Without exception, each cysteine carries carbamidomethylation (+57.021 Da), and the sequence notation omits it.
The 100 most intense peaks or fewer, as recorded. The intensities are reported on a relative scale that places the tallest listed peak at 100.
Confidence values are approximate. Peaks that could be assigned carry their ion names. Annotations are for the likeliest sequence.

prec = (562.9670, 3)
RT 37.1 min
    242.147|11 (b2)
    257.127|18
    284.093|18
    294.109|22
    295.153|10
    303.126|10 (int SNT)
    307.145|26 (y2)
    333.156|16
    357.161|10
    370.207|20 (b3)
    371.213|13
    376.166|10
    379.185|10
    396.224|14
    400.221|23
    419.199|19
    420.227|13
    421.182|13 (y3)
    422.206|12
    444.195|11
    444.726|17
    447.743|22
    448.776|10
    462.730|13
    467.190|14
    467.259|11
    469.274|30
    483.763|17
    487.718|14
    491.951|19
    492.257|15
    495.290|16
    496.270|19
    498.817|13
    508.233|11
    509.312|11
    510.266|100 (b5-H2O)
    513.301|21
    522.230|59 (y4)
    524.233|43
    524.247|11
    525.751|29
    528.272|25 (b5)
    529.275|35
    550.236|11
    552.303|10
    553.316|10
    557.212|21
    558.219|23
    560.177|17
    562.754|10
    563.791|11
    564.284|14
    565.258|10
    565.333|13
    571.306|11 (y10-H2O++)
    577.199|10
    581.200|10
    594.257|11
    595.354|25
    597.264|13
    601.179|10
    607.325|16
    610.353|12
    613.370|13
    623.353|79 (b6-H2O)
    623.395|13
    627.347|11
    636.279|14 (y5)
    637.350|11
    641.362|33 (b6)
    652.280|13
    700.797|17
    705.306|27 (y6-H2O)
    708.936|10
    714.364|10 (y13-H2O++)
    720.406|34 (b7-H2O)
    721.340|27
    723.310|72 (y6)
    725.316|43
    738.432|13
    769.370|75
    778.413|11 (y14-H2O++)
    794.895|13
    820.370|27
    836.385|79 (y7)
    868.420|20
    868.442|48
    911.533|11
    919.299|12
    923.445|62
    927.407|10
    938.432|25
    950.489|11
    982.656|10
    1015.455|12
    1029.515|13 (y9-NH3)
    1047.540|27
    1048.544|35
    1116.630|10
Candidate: LQQASLPLLSNTNCK
Probability: 0.99
Mods: only the fixed ones; Molecular formula: C71H123N21O24S; Calculated mass: 1685.8771 Da; Precursor mass error: +1.3 ppm; Bond coverage: 10 of 14; Source protein: Chymotrypsinogen A (P00766); Position in protein: 155-169

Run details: The specimen is from Brucella abortus. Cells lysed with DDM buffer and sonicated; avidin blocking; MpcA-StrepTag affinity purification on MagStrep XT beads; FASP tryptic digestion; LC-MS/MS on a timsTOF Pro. Recorded for this sample: material: cell lysate; extract: Strep-tag affinity pull-down of MpcA (MagStrep XT beads). Digestion: trypsin. Spectra from timsTOF Pro.